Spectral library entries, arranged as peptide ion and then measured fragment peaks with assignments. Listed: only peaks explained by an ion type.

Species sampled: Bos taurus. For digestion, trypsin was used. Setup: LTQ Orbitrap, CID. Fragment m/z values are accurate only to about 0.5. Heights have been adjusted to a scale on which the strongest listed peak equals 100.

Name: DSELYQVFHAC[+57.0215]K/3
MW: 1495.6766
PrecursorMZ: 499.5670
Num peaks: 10
203.04 6 b2+
313.92 10 b3-H2O+
331.93 9 b3+ or y5++
381.38 17 y6++
445.24 24 b4+ or y7++
526.95 58 y8++
583.60 100 y9++
639.07 8 y10-H2O++
647.86 43 y10++
662.31 7 y5+
Chance of being right: 0.99